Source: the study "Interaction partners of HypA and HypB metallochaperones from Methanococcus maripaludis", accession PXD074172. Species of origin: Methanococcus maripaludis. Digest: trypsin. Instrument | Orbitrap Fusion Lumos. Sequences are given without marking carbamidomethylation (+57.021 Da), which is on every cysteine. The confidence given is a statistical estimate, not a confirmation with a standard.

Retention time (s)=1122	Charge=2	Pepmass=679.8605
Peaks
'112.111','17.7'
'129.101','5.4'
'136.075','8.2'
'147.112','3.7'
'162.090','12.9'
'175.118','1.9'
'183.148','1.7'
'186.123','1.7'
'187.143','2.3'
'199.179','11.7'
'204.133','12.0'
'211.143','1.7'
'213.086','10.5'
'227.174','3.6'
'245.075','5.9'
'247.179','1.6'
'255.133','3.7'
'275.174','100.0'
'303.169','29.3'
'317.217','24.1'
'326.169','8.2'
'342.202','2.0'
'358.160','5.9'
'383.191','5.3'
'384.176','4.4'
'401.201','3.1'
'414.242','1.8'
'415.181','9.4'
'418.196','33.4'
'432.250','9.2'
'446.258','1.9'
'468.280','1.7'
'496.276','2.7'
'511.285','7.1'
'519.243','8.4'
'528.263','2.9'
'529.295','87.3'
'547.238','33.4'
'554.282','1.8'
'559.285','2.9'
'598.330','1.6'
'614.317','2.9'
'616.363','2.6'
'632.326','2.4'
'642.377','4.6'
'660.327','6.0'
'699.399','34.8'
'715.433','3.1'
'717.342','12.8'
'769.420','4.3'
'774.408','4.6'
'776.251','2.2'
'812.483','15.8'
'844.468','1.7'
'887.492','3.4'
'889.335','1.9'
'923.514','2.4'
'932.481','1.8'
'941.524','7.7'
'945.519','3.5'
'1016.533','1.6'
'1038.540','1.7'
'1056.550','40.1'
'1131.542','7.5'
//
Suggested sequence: [+26.0157]-YLDEIGIPDLGK
Chance of being right: 80%
Fragment annotation: y1-H2O at 129.101, immonium Y at 136.075, y1 at 147.112, a1 at 162.090, IP-CO internal at 183.148, y2-H2O at 186.123, y2 at 204.133, IP internal at 211.143, PD internal at 213.086, DE internal at 245.075, a2 at 275.174, b2 at 303.169, y3 at 317.217, IPD internal at 326.169, LDE internal at 358.160, GIPD internal at 383.191, DEIG internal at 415.181, b3 at 418.196, y5-H2O at 511.285, a4 at 519.243, y5 at 529.295, b4 at 547.238, a5 at 632.326, y6 at 642.377, b5 at 660.327, y7 at 699.399, b6 at 717.342, y8 at 812.483, y9-H2O at 923.514, y9 at 941.524, y10-H2O at 1038.540, y10 at 1056.550